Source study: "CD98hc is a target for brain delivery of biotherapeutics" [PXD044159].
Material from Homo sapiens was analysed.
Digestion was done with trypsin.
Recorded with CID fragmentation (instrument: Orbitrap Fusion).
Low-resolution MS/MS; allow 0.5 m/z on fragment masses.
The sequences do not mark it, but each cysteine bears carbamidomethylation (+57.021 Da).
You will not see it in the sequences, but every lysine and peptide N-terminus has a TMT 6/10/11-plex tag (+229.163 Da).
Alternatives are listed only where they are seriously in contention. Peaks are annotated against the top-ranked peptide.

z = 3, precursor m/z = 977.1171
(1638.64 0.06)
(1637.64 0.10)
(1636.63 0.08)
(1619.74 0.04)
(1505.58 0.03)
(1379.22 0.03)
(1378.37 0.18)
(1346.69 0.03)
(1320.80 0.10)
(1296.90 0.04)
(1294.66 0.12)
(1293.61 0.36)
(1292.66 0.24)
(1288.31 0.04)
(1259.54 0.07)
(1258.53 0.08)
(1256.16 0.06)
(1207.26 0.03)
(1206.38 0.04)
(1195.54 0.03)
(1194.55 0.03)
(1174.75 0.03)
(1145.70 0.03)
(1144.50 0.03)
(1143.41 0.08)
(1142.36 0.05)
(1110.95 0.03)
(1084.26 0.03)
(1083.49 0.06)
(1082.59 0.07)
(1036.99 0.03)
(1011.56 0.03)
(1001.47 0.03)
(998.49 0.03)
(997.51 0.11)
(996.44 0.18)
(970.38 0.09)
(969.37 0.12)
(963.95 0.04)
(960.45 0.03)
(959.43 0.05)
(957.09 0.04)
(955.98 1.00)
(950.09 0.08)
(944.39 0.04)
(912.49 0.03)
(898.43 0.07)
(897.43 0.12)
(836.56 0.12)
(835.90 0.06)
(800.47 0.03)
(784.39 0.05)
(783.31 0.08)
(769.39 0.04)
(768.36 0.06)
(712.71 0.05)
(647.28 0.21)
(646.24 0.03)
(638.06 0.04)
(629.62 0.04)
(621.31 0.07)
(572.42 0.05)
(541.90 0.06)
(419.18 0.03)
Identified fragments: 419.18 = y3, 541.90 = y9++, 621.31 = b3, 646.24 = y5, 647.28 = y11++, 768.36 = b4, 769.39 = b4 isotope, 783.31 = y6, 784.39 = y6 isotope, 835.90 = y14++, 897.43 = b5, 898.43 = b5 isotope, 912.49 = y7, 969.37 = y8, 970.38 = y8 isotope, 996.44 = b6, 997.51 = b6 isotope, 1082.59 = y9, 1083.49 = y9 isotope, 1143.41 = b7, 1144.50 = b7 isotope, 1195.54 = y10, 1258.53 = b8, 1259.54 = b8 isotope, 1292.66 = y11 or y21++, 1505.58 = b10, 1636.63 = b11, 1637.64 = b11 isotope
Hits: {"DYIFEVM(+15.99)DCSMPLIGEHQVEDR with an M+1 precursor": 0.40, "something unlisted": 0.60}